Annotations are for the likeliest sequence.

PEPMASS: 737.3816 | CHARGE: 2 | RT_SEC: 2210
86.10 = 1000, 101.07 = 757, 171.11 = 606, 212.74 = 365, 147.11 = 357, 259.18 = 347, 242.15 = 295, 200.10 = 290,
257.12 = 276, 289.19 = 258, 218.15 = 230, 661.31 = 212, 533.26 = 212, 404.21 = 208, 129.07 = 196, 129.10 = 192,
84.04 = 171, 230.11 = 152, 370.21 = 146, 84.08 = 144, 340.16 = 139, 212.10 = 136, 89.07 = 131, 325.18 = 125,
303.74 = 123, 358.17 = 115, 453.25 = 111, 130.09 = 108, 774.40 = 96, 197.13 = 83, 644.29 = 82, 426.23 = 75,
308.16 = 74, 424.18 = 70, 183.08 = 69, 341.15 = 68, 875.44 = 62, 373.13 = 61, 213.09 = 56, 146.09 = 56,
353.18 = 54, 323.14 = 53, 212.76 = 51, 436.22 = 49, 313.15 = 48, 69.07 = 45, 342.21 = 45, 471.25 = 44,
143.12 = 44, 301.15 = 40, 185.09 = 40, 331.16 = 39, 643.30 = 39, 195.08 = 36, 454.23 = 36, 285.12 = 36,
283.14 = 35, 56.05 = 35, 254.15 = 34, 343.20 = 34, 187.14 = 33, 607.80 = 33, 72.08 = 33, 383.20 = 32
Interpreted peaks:
immonium E-H2O	84.04
immonium K-NH3	84.08
immonium L/I	86.10
immonium Q	101.07
GA internal	129.07
y1-H2O	129.10
y1-NH3	130.09
a2	143.12
y1	147.11
b2	171.11
AQ internal	200.10
QT-H2O internal	212.10
y2	218.15
QT internal	230.11
b3	242.15
GAQ internal	257.12
AQT-H2O internal	283.14
y3	289.19
AQT internal	301.15
TQT-H2O internal	313.15
QTI-H2O internal	325.18
TQT internal	331.16
QTQ-H2O internal	340.16
a4	342.21
QTI internal	343.20
b4-NH3	353.18
QTQ internal	358.17
b4	370.21
QED internal	373.13
y4	404.21
b5-H2O	453.25
b5	471.25
y5	533.26
y11-H2O²⁺	607.80
y6-H2O	643.30
y6-NH3	644.29
y6	661.31
y7	774.40
y8	875.44
Candidate peptides: {"IGAQTQTIQEDAAK": "99%"}
Calculated monoisotopic mass: 1472.7471 Da
Precursor error: +1.1 ppm

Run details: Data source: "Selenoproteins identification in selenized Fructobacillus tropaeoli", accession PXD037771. The sample was sourced from Fructobacillus tropaeoli. Experimental condition: strain: CRL 2034; material: cell-free extract; medium: MRSf; time: 24 h growth; extract: size-exclusion chromatography selenium peak fraction, trypsin digest. Digest: trypsin. Run on Q Exactive HF, fragmented with HCD.